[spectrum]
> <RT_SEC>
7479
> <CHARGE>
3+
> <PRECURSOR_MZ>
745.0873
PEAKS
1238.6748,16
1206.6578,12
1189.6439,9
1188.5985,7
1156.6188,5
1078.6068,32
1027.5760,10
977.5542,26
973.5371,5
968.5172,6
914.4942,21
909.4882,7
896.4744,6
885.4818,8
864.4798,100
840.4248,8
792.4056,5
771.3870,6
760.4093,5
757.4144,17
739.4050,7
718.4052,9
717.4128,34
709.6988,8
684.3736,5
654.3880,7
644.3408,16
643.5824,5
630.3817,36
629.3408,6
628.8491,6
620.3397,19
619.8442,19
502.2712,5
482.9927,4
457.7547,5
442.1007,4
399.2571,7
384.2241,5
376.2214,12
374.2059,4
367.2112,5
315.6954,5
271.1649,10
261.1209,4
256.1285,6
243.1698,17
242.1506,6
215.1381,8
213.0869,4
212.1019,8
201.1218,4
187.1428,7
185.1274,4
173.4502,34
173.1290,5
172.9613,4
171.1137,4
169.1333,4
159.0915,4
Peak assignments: 630.3817 = y6; 315.6954 = y6(2+); 717.4128 = y7 +S; 864.4798 = y8 +F; 977.5542 = y9 +I; 1078.6068 = y10 +T; 1206.6578 = y11 +Q; 399.2571 = b3 +LVK(cm); 654.3880 = b6 +PGT; 376.2214 = b7(2+) +P; 914.4942 = b8 +Y; 457.7547 = b8(2+); 1027.5760 = b9 +I; 628.8491 = b11(2+) +QT; 243.1698 = y2-17; 1189.6439 = y11-17; 909.4882 = y17-17(2+); 367.2112 = b7-18(2+); 896.4744 = b8-18; 1238.6748 = b11-18; 619.8442 = b11-18(2+); 620.3397 = b11-17(2+); 739.4050 = precursor-17(3+); 187.1428 = internal TI-28; 215.1381 = internal TI; 242.1506 = internal IQ; 256.1285 = internal PGT; 261.1209 = internal PY; 374.2059 = internal PYI
Putative peptide: LVK(cm)PGTPYIQTIFSPATTLK
How sure: 45%
Measured neutral mass: 2232.240 Da

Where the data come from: Enzymatic digestion was performed using trypsin. Run on Orbitrap Fusion.